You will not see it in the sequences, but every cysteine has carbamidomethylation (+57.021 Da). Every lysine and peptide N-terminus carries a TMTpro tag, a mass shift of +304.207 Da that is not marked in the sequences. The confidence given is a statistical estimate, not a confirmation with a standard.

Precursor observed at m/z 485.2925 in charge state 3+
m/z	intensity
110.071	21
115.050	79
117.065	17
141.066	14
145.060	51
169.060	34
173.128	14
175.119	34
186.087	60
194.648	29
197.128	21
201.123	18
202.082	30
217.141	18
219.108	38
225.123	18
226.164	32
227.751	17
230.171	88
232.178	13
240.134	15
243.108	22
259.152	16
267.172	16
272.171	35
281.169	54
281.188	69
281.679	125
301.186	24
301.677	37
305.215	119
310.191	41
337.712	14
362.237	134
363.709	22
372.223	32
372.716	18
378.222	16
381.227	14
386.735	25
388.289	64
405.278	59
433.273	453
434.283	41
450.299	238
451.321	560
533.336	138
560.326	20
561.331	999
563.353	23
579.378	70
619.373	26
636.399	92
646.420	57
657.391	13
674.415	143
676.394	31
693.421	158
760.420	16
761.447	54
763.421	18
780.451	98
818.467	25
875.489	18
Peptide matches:
1. GAQLSGGQK [99%]
Formula: C50[13C]14H110N14[15N]4O19; Theoretical neutral mass: 1452.8546 Da; Error: +0.8 ppm; Share of listed intensity explained: 77%; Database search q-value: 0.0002; Stretches of unproven order: none
Matched peaks: y1 at 451.32 | y1++ at 226.16 | y2 at 579.38 | y3 at 636.40 | y4 at 693.42 | y5 at 780.45 | b1 at 362.24 | b2 at 433.27 | b3 at 561.33 | b4 at 674.42 | b5 at 761.45 | b6 at 818.47 | b7 at 875.49 | y2-NH3++ at 281.68 | y3-NH3 at 619.37 | y3-NH3++ at 310.19 | y4-NH3 at 676.39 | y5-NH3 at 763.42 | b4-NH3 at 657.39 | a2 at 405.28 | a3 at 533.34 | a4 at 646.42 | GG internal at 115.05 | SG-CO internal at 117.07 | SG internal at 145.06 | LS-CO internal at 173.13 | GQ internal at 186.09 | LS internal at 201.12 | SGG internal at 202.08 | GGQ internal at 243.11 | intact tag at 305.22

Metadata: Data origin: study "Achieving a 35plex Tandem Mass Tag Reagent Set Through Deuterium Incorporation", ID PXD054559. The biological material was derived from Homo sapiens. Digestion of the proteins employed trypsin. The method of fragmentation was HCD.